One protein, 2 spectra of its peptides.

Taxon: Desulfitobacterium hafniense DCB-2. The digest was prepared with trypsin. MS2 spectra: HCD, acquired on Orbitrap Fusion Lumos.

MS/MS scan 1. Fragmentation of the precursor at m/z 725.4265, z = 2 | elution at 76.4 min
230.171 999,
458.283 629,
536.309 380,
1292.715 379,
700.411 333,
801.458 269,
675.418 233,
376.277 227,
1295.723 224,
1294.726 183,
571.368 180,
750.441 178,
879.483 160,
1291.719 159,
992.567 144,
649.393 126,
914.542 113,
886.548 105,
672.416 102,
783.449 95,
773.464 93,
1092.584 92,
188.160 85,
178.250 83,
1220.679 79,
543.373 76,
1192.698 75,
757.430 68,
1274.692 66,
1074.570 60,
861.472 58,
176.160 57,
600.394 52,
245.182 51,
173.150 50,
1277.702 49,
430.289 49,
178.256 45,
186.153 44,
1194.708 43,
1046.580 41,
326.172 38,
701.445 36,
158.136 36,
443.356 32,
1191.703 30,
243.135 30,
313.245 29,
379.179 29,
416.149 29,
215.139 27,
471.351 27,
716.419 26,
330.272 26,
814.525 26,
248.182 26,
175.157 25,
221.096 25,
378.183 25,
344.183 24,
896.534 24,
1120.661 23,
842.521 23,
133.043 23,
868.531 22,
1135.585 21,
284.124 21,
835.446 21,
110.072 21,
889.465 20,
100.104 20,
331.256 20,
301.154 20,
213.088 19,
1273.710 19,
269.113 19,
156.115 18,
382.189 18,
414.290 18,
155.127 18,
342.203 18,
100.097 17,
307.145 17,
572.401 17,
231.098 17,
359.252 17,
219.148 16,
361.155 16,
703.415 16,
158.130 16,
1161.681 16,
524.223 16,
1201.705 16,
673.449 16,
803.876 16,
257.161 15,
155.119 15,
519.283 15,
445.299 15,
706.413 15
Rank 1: [+229.1629]-K[+100.0160]IETIC[+57.0215]K[+229.1629] [highly likely]
Labelled peaks: 133.043 is imm. C(cam); 213.088 is internal ET-18; 215.139 is internal TI; 230.171 is tag ion; 231.098 is internal ET; 243.135 is internal IE; 326.172 is internal IET-18; 344.183 is internal IET; 359.252 is y1-17; 376.277 is y1; 430.289 is a1; 458.283 is b1; 519.283 is y2-17; 536.309 is y2; 543.373 is a2; 571.368 is b2; 649.393 is y3; 672.416 is a3; 700.411 is b3; 716.419 is precursor-18^2; 750.441 is y4; 773.464 is a4; 783.449 is b4-18; 801.458 is b4; 861.472 is y5-18; 879.483 is y5; 886.548 is a5; 896.534 is b5-18; 914.542 is b5; 992.567 is y6; 1046.580 is a6; 1074.570 is b6

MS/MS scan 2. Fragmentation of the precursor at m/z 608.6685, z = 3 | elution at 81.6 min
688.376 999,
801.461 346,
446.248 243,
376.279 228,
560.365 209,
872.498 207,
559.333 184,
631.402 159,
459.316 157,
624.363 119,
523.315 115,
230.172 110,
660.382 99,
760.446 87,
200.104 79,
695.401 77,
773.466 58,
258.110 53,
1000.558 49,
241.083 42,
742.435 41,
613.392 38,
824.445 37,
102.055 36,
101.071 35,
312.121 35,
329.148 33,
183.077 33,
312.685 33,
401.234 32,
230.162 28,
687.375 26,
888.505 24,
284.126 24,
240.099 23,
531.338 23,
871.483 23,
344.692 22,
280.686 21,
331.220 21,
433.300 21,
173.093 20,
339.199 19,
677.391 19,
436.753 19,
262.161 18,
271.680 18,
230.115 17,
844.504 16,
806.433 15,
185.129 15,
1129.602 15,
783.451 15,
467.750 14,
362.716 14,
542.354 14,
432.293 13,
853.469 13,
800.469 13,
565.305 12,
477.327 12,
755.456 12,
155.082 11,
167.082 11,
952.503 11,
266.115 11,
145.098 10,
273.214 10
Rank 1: [+229.1629]-TDIEIAQEATM[+15.9949]K[+229.1629] [almost certain]
Labelled peaks: 101.071 is imm. Q; 102.055 is imm. E; 145.098 is internal AT-28; 155.082 is internal AT-18; 173.093 is internal AT; 185.129 is internal IA; 200.104 is internal AQ; 230.115 is internal QE-28; 230.162 is y2-64^2; 230.172 is tag ion; 240.099 is internal QE-18; 258.110 is internal QE; 262.161 is y2^2; 280.686 is y3-64^2; 312.685 is y3^2; 329.148 is internal AQE; 331.220 is b1; 339.199 is y4-18^2; 376.279 is y1; 446.248 is b2; 459.316 is y2-64; 467.750 is y6-18^2; 523.315 is y2; 531.338 is a3; 559.333 is b3; 560.365 is y3-64; 624.363 is y3; 631.402 is y4-64; 660.382 is a4; 677.391 is y4-18; 688.376 is b4; 695.401 is y4; 760.446 is y5-64; 773.466 is a5; 783.451 is b5-18; 801.461 is b5; 806.433 is y5-18; 824.445 is y5; 844.504 is a6; 872.498 is b6; 888.505 is y6-64; 952.503 is y6; 1000.558 is b7; 1129.602 is b8

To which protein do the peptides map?
Formate--tetrahydrofolate ligase 1 (fhs1, Q251P8).

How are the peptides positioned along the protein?
TDIEIAQEATMK (3-14), KIETICK (447-453).

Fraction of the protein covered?
The covered part amounts to 19 of 556 residues (3%).